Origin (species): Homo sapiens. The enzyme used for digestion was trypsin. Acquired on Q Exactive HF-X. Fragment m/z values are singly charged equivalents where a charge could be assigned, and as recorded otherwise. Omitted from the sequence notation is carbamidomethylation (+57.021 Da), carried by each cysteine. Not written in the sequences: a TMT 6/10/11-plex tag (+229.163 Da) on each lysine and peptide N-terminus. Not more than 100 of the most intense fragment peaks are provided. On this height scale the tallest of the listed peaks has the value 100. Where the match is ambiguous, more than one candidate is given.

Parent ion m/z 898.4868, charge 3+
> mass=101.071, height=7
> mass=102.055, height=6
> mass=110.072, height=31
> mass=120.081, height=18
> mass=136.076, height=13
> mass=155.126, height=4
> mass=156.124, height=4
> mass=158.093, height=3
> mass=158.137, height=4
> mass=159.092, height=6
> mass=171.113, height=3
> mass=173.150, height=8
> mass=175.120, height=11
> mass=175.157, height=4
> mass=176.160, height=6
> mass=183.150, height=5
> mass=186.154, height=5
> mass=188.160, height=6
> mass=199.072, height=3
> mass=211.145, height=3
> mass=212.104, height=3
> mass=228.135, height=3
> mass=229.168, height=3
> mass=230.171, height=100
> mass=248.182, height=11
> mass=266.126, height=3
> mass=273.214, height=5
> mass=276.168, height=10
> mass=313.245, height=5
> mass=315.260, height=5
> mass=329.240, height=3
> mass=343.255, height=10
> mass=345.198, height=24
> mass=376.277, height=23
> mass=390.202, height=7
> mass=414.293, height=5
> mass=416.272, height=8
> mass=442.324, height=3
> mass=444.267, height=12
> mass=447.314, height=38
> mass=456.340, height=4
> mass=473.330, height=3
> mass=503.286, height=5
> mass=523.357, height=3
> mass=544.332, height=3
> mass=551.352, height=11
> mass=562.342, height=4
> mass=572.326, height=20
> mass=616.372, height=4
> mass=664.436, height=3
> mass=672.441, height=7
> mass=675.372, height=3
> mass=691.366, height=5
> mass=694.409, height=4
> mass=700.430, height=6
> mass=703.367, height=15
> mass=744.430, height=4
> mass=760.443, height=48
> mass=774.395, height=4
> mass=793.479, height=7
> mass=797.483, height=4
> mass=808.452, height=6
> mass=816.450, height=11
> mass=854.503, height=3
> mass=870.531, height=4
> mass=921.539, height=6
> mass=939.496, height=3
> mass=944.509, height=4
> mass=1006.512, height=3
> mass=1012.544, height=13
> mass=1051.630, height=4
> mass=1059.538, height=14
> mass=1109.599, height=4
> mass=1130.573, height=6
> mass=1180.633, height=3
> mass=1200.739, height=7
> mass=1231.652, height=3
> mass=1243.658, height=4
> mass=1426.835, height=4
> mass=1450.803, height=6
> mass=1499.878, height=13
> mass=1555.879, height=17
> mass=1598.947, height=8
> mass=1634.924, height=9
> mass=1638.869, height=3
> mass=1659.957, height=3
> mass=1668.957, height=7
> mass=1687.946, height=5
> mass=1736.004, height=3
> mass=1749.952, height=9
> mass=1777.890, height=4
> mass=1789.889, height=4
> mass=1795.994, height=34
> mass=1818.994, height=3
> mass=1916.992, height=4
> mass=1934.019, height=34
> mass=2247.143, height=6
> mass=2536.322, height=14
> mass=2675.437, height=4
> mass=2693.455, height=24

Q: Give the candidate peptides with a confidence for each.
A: DVQMLQDAISKMDPTDAK
Confidence: near certain
Alternative assignments: none in contention

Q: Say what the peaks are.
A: cleaved tag 230.171 | y5+ 760.443 | y2+ 447.314 | b13+ 1934.019 | b1+ 345.198 | parent+ 2693.455 | y1+ 376.277 | b3+ 572.326 | b4+ 703.367 | b7+ 1059.538 | b2+ 444.267 | b5+ 816.450 | y11+ 1634.924 | y12+ 1749.952 | a2+ 416.272 | imm(Q) 101.071 | y9+ 1450.803 | b16+ 2247.143 | b8+ 1130.573 | b11+ 1687.946 | internal SKMD 691.366 | b9+ 1243.658 | b13-NH3+ 1916.992 | b6+ 944.509 | y3+ 562.342 | b12+ 1818.994 | y7+ 1006.512 | a4+ 675.372 | a3+ 544.332 | a11+ 1659.957

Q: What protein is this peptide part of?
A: Hsp90 co-chaperone Cdc37 (CDC37, Q16543), residues 313 to 330.

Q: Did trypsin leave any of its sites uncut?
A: 1 in total, after K11.

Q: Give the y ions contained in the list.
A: y1, y2, y3, y5, y7, y9, y11 and y12.